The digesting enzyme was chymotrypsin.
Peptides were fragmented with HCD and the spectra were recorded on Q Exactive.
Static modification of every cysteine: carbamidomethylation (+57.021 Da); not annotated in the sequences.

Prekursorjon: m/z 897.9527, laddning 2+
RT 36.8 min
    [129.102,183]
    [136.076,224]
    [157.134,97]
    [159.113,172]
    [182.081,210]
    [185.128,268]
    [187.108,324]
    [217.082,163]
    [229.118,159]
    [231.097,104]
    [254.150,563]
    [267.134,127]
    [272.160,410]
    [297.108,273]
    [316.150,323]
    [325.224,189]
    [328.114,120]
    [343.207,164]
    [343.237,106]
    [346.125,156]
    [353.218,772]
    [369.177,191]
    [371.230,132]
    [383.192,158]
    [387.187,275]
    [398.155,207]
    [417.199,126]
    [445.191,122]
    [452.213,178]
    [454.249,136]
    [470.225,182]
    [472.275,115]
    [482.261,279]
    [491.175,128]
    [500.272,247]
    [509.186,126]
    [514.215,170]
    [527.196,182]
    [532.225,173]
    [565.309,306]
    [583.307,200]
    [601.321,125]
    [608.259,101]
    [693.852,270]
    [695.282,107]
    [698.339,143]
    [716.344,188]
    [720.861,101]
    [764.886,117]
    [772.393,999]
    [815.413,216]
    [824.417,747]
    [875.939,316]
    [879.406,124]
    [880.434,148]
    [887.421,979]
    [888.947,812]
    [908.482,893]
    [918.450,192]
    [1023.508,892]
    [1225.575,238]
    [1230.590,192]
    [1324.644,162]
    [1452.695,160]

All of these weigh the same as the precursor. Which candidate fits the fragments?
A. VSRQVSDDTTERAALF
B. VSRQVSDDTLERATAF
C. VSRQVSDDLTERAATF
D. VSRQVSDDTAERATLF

C

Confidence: 99%
Peak annotations: 772.393 (b7); 887.421 (b8); 908.482 (y8); 1023.508 (y9); 888.947 (precursor-H2O 2+); 187.108 (b2); 565.309 (y5); 693.852 (b12 2+); 1225.575 (y11); 815.413 (b15 2+); 1230.590 (b11); 159.113 (a2); 343.207 (b3); 1324.644 (y12); 1452.695 (y13); 229.118 (int DL); 267.134 (y2); 445.191 (int DDLT); 764.886 (b14 2+); 231.097 (int TE); 720.861 (b13-NH3 2+)